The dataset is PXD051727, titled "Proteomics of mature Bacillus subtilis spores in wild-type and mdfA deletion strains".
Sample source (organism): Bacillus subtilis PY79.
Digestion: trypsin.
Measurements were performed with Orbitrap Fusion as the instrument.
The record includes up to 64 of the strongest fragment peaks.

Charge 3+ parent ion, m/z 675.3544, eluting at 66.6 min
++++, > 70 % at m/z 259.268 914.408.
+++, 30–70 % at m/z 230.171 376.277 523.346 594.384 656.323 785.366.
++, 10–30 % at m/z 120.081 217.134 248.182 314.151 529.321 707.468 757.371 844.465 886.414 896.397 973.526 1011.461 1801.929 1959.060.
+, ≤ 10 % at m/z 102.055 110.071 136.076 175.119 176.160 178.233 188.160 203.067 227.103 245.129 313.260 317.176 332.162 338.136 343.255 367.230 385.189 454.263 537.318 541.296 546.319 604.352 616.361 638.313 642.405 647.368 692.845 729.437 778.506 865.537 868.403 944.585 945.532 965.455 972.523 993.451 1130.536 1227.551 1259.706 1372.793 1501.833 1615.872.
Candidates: {"(+229.16)-HSSDEEPFSALAFK(+229.16) isolated at M+1": "90%"}
Chemical formula: C86[13C]8H141N19[15N]2O28
Monoisotopic mass: 2022.0464 Da
Precursor neutral mass: 2023.041 Da (M+1 peak)
Fragment matches:
b6	914.408
b4	656.323
y2	523.346
y3	594.384
b5	785.366
whole tag	230.171
y1	376.277
b7	1011.461
int(PFS-H2O)	314.151
a6	886.414
immonium F	120.081
y4	707.468
b6-H2O	896.397
int(PF-CO)	217.134
a5	757.371
b1	367.230
b9-H2O	1227.551
y6	865.537
b7-H2O	993.451
y5	778.506
b2	454.263
int(PFS)	332.162
immonium H	110.071
int(PF)	245.129
int(EP)	227.103
b3	541.296
b4-H2O	638.313
immonium E	102.055
int(SD)	203.067